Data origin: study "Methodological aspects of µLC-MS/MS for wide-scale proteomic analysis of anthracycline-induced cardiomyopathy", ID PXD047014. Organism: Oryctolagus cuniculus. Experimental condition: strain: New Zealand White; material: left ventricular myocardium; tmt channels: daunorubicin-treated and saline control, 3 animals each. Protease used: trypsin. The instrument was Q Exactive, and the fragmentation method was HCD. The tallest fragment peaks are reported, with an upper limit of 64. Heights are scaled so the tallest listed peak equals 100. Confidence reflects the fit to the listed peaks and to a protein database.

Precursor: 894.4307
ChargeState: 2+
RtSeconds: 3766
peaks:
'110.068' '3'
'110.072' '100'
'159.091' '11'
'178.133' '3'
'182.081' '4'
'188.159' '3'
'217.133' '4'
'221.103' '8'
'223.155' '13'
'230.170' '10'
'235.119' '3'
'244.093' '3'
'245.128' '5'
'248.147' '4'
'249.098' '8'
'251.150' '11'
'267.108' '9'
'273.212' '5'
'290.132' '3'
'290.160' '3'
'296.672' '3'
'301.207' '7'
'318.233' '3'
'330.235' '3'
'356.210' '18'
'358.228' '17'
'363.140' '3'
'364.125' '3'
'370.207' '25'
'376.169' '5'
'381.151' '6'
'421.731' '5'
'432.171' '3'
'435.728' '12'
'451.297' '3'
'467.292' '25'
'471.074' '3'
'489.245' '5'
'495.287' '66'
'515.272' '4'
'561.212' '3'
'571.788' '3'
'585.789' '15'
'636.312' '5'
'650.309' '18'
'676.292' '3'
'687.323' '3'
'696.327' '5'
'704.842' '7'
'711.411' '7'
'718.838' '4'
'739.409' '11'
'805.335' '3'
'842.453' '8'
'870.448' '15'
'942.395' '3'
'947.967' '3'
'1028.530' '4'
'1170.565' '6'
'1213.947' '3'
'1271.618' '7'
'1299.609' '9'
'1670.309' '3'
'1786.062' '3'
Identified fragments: y1 +Y at 182.081; y4 +HLG at 489.245; b1 +(+229.16)-A at 301.207; b2 +G at 358.228; b3 +H at 495.287; b5 +PF at 739.409; b6 +M at 870.448; b6 2+ at 435.728; b8 +WN at 1170.565; b8 2+ at 585.789; b9 +E at 1299.609; b9 2+ at 650.309; b10 2+ +H at 718.838; a1 at 273.212; a2 at 330.235; a3 at 467.292; a5 at 711.411; a6 at 842.453; a9 at 1271.618; int(PF-CO) at 217.133; int(HL-CO) at 223.155; int(HP) at 235.119; int(NE) at 244.093; int(PF) at 245.128; int(EH-H2O) at 249.098; int(HL) at 251.150; int(EH) at 267.108; int(NEH-H2O) at 363.140; int(PFM) at 376.169; int(NEH) at 381.151; int(MWN) at 432.171; int(MWNE) at 561.212; int(PFMWN) at 676.292; int(PFMWNE) at 805.335; immonium H at 110.072; immonium W at 159.091; intact tag at 230.170
Hits:
1. (+229.16)-AGHPFMWNEHLGY (0.99)
Modifications: a TMT 6/10/11-plex tag on the N-terminus
Elemental formula: C81[13C]4H115N20[15N]O20S
Monoisotopic mass: 1786.8453 Da
Intensity explained: 77%
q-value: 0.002
Species: Oryctolagus cuniculus
Precursor neutral mass: 1786.847 Da
Peptide ends: one end was not made by the enzyme
Residues the ladder does not order: P4-F5, W7-N8, L11-G12